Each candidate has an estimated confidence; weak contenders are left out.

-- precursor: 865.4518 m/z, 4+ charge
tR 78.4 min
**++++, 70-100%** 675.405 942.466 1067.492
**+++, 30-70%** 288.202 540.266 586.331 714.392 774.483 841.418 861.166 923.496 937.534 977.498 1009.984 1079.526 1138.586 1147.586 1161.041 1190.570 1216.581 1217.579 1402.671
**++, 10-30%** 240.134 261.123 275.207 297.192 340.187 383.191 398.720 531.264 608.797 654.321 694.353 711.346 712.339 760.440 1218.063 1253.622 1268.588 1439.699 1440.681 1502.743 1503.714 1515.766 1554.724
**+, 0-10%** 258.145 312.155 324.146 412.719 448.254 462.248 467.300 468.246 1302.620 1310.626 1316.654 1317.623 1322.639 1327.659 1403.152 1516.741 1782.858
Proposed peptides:
  VDPAKGLFYFDNSFRPVPLEQTYVGITEKK (fairly confident)
Modified residues: none
Calculated monoisotopic mass: 3457.7922 Da
Error: -4.1 ppm
Matched intensity: 28%
Bond coverage: 9 of 29
Species: Mus musculus
Neutral mass: 3457.778 Da
Matched peaks: [(275.207, "y2"), (297.192, "internal PAK"), (312.155, "b3"), (340.187, "internal PLE"), (383.191, "b4"), (467.300, "internal PAKGL"), (468.246, "internal PLEQ"), (675.405, "y6"), (774.483, "y7"), (841.418, "b22^3"), (937.534, "y8"), (977.498, "b17^2"), (1138.586, "b10"), (1253.622, "b11")]
Looks chimeric with: YPIEHGIITNWDDMEKIWHHTFYNELR, charge 4, m/z 865.17; its peaks: b2 261.123, y2 288.202, y5 694.353, b8 923.496, y7 942.466, y8 1079.526, y9 1216.581, y10 1402.671, b12 1439.699, b13 1554.724

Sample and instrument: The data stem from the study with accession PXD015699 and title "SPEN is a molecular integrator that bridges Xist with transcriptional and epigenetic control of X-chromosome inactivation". The biological source of the sample is Mus musculus. The sample: material: nuclear extract; extract: GFP-trap immunoprecipitate. Proteolytic enzyme: trypsin. The measurements used Q Exactive HF-X as the mass spectrometer and HCD for fragmentation.